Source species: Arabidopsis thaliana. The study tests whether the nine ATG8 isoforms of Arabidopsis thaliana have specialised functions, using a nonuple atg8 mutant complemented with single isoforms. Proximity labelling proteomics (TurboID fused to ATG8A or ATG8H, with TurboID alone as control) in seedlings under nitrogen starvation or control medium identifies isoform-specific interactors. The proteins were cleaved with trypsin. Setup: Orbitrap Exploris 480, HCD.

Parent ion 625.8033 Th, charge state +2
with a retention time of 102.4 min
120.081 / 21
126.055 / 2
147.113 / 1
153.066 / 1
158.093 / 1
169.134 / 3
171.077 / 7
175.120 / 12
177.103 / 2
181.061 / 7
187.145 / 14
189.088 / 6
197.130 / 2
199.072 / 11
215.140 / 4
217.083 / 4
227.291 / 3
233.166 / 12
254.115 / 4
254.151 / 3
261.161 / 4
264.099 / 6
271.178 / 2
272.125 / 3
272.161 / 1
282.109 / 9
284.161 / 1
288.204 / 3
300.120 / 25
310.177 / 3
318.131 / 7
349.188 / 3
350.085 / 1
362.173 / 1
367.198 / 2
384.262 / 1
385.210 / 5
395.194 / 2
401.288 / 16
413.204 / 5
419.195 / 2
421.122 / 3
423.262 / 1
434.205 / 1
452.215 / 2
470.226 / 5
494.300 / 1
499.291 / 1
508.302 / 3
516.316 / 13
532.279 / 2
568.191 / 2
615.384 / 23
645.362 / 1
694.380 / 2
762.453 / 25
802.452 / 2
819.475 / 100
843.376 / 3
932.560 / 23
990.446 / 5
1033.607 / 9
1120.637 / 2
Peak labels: imm. F at 120.081; a2+ at 233.166; y8+ at 990.446; b2+ at 261.161; y7+ at 843.376; y2+ at 310.177; y6+ at 694.380; y3+ at 423.262; y1+ at 147.113; y4+ at 494.300
Proposed sequence: FLFC(mmts)AEAIYK
Posterior probability: 90%
Monoisotopic mass: 1249.5875 Da
Matched intensity: 12%
Protein match: Ribulose bisphosphate carboxylase large chain (rbcL, O03042)
Residues: 218-227
Protein's organism: Arabidopsis thaliana
Precursor neutral mass: 1249.592 Da